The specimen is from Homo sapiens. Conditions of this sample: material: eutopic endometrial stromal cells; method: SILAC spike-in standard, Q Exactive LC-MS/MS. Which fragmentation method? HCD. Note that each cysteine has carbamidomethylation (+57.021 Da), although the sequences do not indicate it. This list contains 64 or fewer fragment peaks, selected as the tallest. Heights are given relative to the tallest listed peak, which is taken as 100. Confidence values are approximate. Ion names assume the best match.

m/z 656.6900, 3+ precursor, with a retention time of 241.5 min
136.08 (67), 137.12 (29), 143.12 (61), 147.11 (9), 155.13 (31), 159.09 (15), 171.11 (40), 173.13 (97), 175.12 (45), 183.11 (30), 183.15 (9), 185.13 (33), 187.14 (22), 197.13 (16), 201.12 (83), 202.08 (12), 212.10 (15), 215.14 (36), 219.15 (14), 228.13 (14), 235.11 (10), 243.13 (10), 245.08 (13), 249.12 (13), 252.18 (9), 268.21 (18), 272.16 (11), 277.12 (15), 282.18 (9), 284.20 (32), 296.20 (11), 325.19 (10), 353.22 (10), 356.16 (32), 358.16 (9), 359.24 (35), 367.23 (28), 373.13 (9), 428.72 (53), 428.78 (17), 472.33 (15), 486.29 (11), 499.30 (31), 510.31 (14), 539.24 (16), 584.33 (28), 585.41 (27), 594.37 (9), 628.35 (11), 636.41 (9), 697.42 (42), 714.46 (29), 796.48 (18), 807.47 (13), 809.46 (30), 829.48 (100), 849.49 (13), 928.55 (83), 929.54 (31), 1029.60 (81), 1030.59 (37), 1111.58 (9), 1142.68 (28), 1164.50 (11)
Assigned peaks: y1 +R (175.12); y3 +AI (359.24); y4 +L (472.33); y5 +L (585.41); y6 +E (714.46); y7 +D (829.48); y8 +V (928.55); y9 +T (1029.60); y10 +L (1142.68); int GIL (284.20)
Candidates:
1. PDAEDKGILTVDELLAIR (near certain)
Modified residues: none
Chemical formula: C86H146N22O30
Calculated mass: 1967.0575 Da
Bond coverage: 9 of 17
Source protein: Lysosome-associated membrane glycoprotein 2 (LAMP2, P13473)